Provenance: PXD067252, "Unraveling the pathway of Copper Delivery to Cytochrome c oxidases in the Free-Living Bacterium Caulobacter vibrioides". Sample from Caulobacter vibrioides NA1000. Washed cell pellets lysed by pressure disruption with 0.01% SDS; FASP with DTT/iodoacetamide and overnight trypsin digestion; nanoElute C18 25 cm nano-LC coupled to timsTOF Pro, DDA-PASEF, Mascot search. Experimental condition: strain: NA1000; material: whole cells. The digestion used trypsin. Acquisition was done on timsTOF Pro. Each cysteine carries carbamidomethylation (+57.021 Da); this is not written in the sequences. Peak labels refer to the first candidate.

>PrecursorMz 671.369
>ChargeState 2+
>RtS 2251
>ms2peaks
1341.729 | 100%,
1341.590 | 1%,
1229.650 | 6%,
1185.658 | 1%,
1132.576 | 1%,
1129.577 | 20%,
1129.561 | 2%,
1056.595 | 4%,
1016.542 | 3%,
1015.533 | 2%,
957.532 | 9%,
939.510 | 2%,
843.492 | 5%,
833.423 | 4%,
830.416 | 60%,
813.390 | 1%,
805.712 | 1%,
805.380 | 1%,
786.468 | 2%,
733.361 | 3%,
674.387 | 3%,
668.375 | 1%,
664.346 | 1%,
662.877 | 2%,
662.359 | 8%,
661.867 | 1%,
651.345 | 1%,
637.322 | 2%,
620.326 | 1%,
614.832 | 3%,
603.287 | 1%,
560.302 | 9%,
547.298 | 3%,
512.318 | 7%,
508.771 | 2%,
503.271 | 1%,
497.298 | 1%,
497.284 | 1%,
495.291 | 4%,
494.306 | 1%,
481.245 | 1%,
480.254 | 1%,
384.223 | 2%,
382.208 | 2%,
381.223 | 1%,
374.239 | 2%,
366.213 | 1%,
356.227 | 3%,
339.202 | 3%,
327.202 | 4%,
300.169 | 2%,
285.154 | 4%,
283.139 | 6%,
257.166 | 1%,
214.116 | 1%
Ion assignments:
mz,ion
547.298,y4
733.361,y6
830.416,y7
1015.533,y9
1129.577,y10
327.202,b3
384.223,b4
512.318,b5
813.390,y7-NH3
366.213,b4-H2O
494.306,b5-H2O
495.291,b5-NH3
356.227,a4
662.359,precursor-H2O^2+
1341.729,precursor
300.169,int(NGK)
Candidates, best first:
  IVNGKPGEIVCR (prob. 0.99)
Modified residues: only the fixed ones | Monoisotopic mass: 1340.7235 Da | Share of listed intensity explained: 69% | Bonds covered: 6 of 11 | From protein: TonB-dependent outer membrane receptor ChvT (chvT, A0A0H3CCA6) | Taxon: Caulobacter vibrioides | Measured neutral mass: 1340.723 Da | Order not shown by the fragments: I1-V2, G7-E8, I9-R12